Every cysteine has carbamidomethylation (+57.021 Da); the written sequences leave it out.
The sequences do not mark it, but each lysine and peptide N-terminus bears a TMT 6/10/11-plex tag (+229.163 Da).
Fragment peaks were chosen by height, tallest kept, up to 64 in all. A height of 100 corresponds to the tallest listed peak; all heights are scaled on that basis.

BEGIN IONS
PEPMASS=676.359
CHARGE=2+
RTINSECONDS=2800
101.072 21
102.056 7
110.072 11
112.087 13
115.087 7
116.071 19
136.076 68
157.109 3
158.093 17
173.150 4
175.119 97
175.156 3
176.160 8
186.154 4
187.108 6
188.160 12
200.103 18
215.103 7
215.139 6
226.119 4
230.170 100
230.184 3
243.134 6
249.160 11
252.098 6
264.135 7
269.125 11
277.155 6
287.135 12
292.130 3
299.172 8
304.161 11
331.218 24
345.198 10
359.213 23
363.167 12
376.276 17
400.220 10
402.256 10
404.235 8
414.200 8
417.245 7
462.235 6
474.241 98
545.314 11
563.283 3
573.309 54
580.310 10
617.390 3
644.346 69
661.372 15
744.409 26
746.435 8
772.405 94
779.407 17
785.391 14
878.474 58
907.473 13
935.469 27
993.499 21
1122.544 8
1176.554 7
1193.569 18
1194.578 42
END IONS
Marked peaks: {"y1 +R": 175.119, "y2 +E": 304.161, "y3 +I": 417.245, "y4 +Y": 580.310, "y6 +AQ": 779.407, "y7 +V": 878.474, "y8 +D": 993.499, "b1 +E": 359.213, "b2 +D": 474.241, "b3 +V": 573.309, "b4 +A": 644.346, "b5 +Q": 772.405, "b6 +Y": 935.469, "y1-H2O": 157.109, "y1-NH3": 158.093, "y2-NH3": 287.135, "y3-NH3": 400.220, "y4-NH3": 563.283, "a1": 331.218, "a3": 545.314, "a5": 744.409, "a6": 907.473, "internal-DV-CO": 187.108, "internal-AQ": 200.103, "internal-DV": 215.103, "internal-IE-CO": 215.139, "internal-IE": 243.134, "internal-YI-CO": 249.160, "internal-QY-CO": 264.135, "internal-YI": 277.155, "internal-QY": 292.130, "internal-VAQ": 299.172, "internal-AQY": 363.167, "internal-DVAQ": 414.200, "internal-VAQY": 462.235, "immonium Q": 101.072, "immonium E": 102.056, "immonium R-NH3": 112.087, "immonium Y": 136.076, "whole tag": 230.170}
Rank 1: EDVAQYIER (firm)
Formula: C56[13C]4H95N14[15N]O20 | Bonds covered: 8 of 8 | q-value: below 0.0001 | Source protein: Alanine aminotransferase 1 (Gpt, Q8QZR5) | Location: 134-142 | Protein's organism: Mus musculus

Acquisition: The material is from Mus musculus. Protease used: trypsin. Source instrument: Q Exactive HF.